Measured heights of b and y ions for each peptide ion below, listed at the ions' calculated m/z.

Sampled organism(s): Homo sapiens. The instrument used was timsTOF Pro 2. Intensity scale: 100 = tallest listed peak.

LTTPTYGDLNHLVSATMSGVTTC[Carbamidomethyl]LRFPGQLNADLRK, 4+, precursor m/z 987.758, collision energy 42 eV
-----
[215.139,33.4] = b2
[303.214,11.1] = y2
[316.187,70.0] = b3
[413.239,40.4] = b4
[416.298,64.0] = y3
[479.277,29.0] = y8++
[514.287,31.6] = b5
[531.325,22.0] = y4
[556.315,16.3] = y10++
[602.362,21.0] = y5
[607.296,23.8] = b11++
[629.849,30.3] = y11++
[663.838,54.4] = b12++
[677.350,65.0] = b6
[707.899,21.8] = y12++
[713.372,56.7] = b13++
[716.405,32.9] = y6
[734.372,27.5] = b7
[756.888,31.3] = b14++
[764.441,27.0] = y13++
[792.407,7.8] = b15++
[829.489,14.8] = y7
[842.931,49.7] = b16++
[844.457,26.2] = y14++
[849.399,15.5] = b8
[894.981,43.8] = y15++
[908.451,33.7] = b17++
[945.504,69.7] = y16++
[951.967,27.0] = b18++
[962.483,9.1] = b9
[980.478,20.7] = b19++
[995.039,40.2] = y17++
[1014.569,14.8] = y9
[1023.549,100.0] = y18++
[1030.012,28.5] = b20++
[1067.065,83.2] = y19++
[1076.526,21.5] = b10
[1080.536,22.0] = b21++
[1111.622,11.1] = y10
[1132.586,45.1] = y20++
[1183.109,35.7] = y21++
[1211.075,21.2] = b23++
[1213.585,21.5] = b11
[1218.628,28.8] = y22++
[1258.690,10.6] = y11
[1262.144,45.6] = y23++
[1267.617,30.1] = b24++
[1311.678,34.7] = y24++
[1326.669,13.2] = b12
[1345.667,25.1] = b25++
[1368.220,20.7] = y25++
[1425.737,18.7] = b13
[1436.750,21.2] = y26++
[1550.313,18.1] = y28++
[1583.806,8.8] = b15
[1616.810,8.6] = b30++
[1673.832,9.3] = b31++
[1684.854,9.3] = b16
-----

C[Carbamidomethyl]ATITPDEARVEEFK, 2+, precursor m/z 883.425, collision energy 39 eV
-----
[294.181,71.8] = y2
[333.123,100.0] = b3
[423.224,52.6] = y3
[547.254,41.0] = b5
[644.307,30.1] = b6
[759.334,75.6] = b7
[878.473,62.8] = y7
[1007.516,28.9] = y8
[1219.595,88.5] = y10
[1320.643,23.7] = y11
[1343.626,55.1] = b12
[1433.727,7.0] = y12
-----

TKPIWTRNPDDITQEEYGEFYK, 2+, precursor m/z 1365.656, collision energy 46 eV
-----
[643.309,87.1] = y5
[997.558,64.5] = b8
[1192.516,85.5] = y9
[1324.664,48.4] = b11
[1406.647,100.0] = y11
-----

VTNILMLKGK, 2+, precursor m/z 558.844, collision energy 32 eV
-----
[201.123,6.9] = b2
[204.134,7.5] = y2
[315.166,15.5] = b3
[332.229,24.7] = y3
[428.250,17.7] = b4
[445.313,32.7] = y4
[541.334,12.5] = b5
[576.354,66.4] = y5
[672.375,3.3] = b6
[689.438,100.0] = y6
[785.459,2.4] = b7
[802.522,24.2] = y7
[913.554,4.5] = b8
[916.565,47.1] = y8
[970.575,4.1] = b9
[1017.612,30.1] = y9
-----

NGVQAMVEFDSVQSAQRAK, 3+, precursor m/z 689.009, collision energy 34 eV
-----
[271.140,31.6] = b3
[374.251,45.5] = y3
[394.722,44.3] = y7++
[399.199,31.6] = b4
[444.257,52.1] = y8++
[470.236,34.9] = b5
[487.773,32.8] = y9++
[502.310,44.3] = y4
[545.286,34.3] = y10++
[573.347,20.2] = y5
[618.820,26.8] = y11++
[660.379,31.0] = y6
[683.341,21.4] = y12++
[700.345,22.9] = b7
[732.876,53.0] = y13++
[788.437,31.0] = y7
[798.396,78.0] = y14++
[833.914,100.0] = y15++
[887.506,27.4] = y8
[897.944,89.7] = y16++
[947.478,31.0] = y17++
[974.538,17.8] = y9
[975.989,15.1] = y18++
[976.456,26.2] = b9
[1089.565,16.6] = y10
[1236.633,21.1] = y11
[1365.676,21.7] = y12
[1464.744,21.7] = y13
-----

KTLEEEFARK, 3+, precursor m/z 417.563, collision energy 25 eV
-----
[325.685,59.2] = y5++
[374.251,81.2] = y3
[454.727,45.8] = y7++
[472.277,88.3] = b4
[511.269,51.7] = y8++
[521.319,47.1] = y4
[552.788,57.5] = b9++
[561.793,57.1] = y9++
[601.319,30.0] = b5
[650.362,43.3] = y5
[730.362,35.8] = b6
[779.405,100.0] = y6
[908.447,49.2] = y7
[1021.531,15.0] = y8
-----

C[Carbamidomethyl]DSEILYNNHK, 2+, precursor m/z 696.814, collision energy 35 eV
-----
[276.065,28.2] = b2
[284.172,17.7] = y2
[363.097,14.9] = b3
[398.215,24.6] = y3
[492.139,79.5] = b4
[512.258,28.8] = y4
[605.224,35.5] = b5
[675.321,100.0] = y5
[718.308,27.2] = b6
[788.405,86.1] = y6
[881.371,4.0] = b7
[901.489,45.6] = y7
[995.414,5.8] = b8
[1030.532,14.1] = y8
[1109.457,14.7] = b9
[1117.564,29.2] = y9
[1232.591,9.7] = y10
[1246.516,16.3] = b10
-----

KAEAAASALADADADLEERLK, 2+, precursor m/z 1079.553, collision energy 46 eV
-----
[329.182,72.1] = b3
[787.467,56.6] = y6
[1070.548,100.0] = b12
[1185.575,50.4] = b13
[1345.659,39.5] = y12
[1529.781,58.9] = y14
[1687.850,7.0] = y16
-----

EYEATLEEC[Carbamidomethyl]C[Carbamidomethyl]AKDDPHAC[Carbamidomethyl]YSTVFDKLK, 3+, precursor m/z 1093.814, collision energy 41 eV
-----
[650.387,70.7] = y5
[734.866,100.0] = y12++
[783.393,79.8] = y13++
[836.367,56.5] = b7
[1287.059,63.6] = y21++
-----

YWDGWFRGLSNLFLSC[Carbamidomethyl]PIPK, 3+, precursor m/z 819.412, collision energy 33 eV
-----
[244.166,42.2] = y2
[350.150,100.0] = b2
[454.302,45.6] = y4
[465.177,41.7] = b3
[481.262,82.2] = y8++
[522.198,46.1] = b4
[537.804,47.2] = y9++
[591.280,51.1] = b9++
[614.333,42.2] = y5
[638.342,61.1] = y11++
[691.817,38.9] = b11++
[701.365,48.9] = y6
[708.278,31.7] = b5
[748.359,72.2] = b12++
[814.449,58.3] = y7
[821.894,59.4] = b13++
[855.346,51.7] = b6
[874.979,51.1] = y15++
[878.436,75.5] = b14++
[921.952,5.0] = b15++
[961.518,46.1] = y8
[968.019,48.3] = y16++
[996.530,63.3] = y17++
[1011.447,45.0] = b7
[1050.493,37.2] = b17++
[1054.043,50.0] = y18++
[1074.602,43.9] = y9
[1107.036,65.0] = b18++
[1147.083,57.8] = y19++
[1155.562,62.8] = b19++
[1188.645,22.2] = y10
[1268.585,12.8] = b10
[1275.677,28.3] = y11
[1382.628,36.7] = b11
[1388.761,25.6] = y12
-----

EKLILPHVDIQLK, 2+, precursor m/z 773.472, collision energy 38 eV
-----
[258.145,63.6] = b2
[260.197,53.4] = y2
[371.229,61.4] = b3
[484.313,65.9] = b4
[501.340,21.0] = y4
[597.397,100.0] = b5
[616.366,35.8] = y5
[694.450,48.3] = b6
[852.494,83.0] = y7
[930.577,29.5] = b8
[949.547,56.8] = y8
[1045.604,35.8] = b9
[1062.631,43.8] = y9
[1158.688,46.6] = b10
[1175.715,10.2] = y10
[1286.747,33.0] = b11
[1288.799,29.5] = y11
[1399.831,40.9] = b12
-----

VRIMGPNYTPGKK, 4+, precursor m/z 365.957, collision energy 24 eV
-----
[256.177,98.4] = b2
[275.208,64.6] = y2
[369.261,95.4] = b3
[429.282,69.2] = y4
[500.301,25.4] = b4
[530.330,100.0] = y5
[557.323,100.0] = b5
[768.419,40.8] = b7
[807.436,38.5] = y7
-----